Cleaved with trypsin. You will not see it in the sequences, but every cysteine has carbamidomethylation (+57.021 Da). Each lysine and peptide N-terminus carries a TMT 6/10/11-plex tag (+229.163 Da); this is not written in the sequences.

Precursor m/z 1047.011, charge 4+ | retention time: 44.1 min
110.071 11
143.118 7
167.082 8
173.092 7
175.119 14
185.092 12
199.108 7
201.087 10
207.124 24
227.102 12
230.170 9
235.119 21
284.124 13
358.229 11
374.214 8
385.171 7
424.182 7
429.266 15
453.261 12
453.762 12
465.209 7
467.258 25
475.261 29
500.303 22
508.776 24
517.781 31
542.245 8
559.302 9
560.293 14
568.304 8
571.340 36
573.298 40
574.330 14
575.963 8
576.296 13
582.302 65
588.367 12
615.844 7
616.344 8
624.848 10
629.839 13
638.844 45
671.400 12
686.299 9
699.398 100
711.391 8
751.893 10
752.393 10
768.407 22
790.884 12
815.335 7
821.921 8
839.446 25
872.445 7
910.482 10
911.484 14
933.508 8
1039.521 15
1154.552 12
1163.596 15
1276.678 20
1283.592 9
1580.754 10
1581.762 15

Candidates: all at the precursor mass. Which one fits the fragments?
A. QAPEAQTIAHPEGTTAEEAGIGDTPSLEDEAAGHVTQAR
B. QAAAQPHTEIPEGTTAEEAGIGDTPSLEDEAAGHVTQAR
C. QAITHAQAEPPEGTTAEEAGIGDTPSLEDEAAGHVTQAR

Option B.

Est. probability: 0.99
Peak annotations: b5 = 699.398, b9++ = 582.302, b10++ = 638.844, b9-H2O++ = 573.298, b4 = 571.340, b8++ = 517.781, y4 = 475.261, b7++ = 467.258, y8 = 839.446, int(PH-CO) = 207.124, b8-H2O++ = 508.776, b3 = 500.303, y7 = 768.407, int(PH) = 235.119, b10 = 1276.678, b9 = 1163.596, y15 isotope = 1581.762, y10 = 1039.521, b2 = 429.266, y5 = 574.330, y1 = 175.119, b10-H2O++ = 629.839, int(PEG) = 284.124, y11 = 1154.552, a5 = 671.400, int(PE) = 227.102, y15++ = 790.884, int(PS) = 185.092, b1 = 358.229, Imm-H = 110.071, y15 = 1580.754, b12++ isotope = 752.393, int(AE) = 201.087, b12++ = 751.893, y9 = 910.482, tag ion = 230.170, y12 = 1283.592, int(PS-H2O) = 167.082, int(PSLED) = 542.245, y3 = 374.214, b7 = 933.508, b14-H2O++ = 821.921, y6 = 711.391, int(TP) = 199.108, b15-H2O++ = 872.445, int(TA) = 173.092, int(PHTE) = 465.209, int(PEGT) = 385.171